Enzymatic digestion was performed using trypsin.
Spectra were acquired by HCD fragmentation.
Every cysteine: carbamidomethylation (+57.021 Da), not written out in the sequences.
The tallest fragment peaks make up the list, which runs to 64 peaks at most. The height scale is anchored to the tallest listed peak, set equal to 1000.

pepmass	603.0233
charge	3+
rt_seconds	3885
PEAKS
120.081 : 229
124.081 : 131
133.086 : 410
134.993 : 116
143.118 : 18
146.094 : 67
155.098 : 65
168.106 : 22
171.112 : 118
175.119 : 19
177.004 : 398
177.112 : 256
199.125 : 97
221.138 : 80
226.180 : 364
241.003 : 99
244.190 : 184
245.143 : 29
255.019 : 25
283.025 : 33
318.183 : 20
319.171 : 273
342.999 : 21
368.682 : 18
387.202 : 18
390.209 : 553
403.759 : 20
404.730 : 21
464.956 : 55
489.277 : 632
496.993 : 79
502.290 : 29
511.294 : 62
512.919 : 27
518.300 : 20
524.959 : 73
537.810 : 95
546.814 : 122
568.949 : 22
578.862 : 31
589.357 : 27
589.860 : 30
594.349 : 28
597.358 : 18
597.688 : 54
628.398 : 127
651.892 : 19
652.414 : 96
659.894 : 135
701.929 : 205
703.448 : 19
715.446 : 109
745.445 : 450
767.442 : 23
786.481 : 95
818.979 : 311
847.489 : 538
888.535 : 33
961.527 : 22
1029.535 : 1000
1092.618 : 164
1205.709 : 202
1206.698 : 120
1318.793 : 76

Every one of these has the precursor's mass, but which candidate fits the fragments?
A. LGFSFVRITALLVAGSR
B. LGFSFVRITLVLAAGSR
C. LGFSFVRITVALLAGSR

A, which is LGFSFVRITALLVAGSR. b and y ions matched to peaks: 21 for A, 13 for B and 13 for C.

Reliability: 99%
Matched peaks:
ion	m/z
y1	175.12
y3	319.17
y4	390.21
y5	489.28
y5++	245.14
y7	715.45
y8	786.48
y11++	578.86
y12++	628.40
y13++	701.93
y14++	745.45
y15++	818.98
y16++	847.49
b2	171.11
b3	318.18
b9++	511.29
b10	1092.62
b10++	546.81
b11	1205.71
b12	1318.79
b12++	659.89
b4-H2O	387.20
b9-H2O++	502.29
b10-H2O++	537.81
b11-H2O++	594.35
a2	143.12
immonium F	120.08